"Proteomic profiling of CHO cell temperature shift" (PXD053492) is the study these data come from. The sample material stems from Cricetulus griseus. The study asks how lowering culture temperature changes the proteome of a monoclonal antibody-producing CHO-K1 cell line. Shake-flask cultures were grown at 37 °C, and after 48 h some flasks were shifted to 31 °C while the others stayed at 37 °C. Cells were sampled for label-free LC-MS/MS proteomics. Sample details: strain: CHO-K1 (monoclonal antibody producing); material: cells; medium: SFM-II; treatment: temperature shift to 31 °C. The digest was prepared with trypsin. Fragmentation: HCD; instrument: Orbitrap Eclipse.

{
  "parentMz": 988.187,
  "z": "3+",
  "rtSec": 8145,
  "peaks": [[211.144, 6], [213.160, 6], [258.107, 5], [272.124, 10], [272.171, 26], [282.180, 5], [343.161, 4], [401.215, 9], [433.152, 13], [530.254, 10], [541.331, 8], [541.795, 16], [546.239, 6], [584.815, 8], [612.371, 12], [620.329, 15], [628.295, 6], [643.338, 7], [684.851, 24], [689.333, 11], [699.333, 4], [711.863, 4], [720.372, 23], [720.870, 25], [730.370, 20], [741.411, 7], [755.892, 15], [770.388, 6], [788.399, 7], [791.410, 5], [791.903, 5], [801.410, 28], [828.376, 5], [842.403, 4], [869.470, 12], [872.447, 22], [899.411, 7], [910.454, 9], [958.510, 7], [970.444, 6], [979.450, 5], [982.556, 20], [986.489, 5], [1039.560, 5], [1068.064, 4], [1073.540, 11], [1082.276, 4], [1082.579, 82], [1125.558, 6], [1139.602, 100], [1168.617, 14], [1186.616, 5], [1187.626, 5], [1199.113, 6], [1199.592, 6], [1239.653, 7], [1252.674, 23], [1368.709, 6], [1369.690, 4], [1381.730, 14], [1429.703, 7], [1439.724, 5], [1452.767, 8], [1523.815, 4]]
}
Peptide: VLSQLAEQLGEAEAAAELGPLAASLEEPR (confidence 90%)
PTMs: none
Calculated mass: 2961.5295 Da
Share of listed intensity explained: 63%
Cleavages seen: 22 of 28
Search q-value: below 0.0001
Peak labels:
mz,ion
1139.602,y11
1082.579,y10
801.410,y7
272.171,y2
1252.674,y12
872.447,y8
982.556,b9
730.370,y6
541.795,y10^2
1381.730,y13
1168.617,b11
869.470,b8
612.371,b6
530.254,y4
272.124,internal AEA
401.215,y3
541.331,b5
1452.767,y14
1239.653,b12
741.411,b7
643.338,y5
213.160,b2
1368.709,b13
211.144,internal PL
1439.724,b14
282.180,b3-H2O
258.107,internal EQ
1523.815,y15
343.161,internal AEAA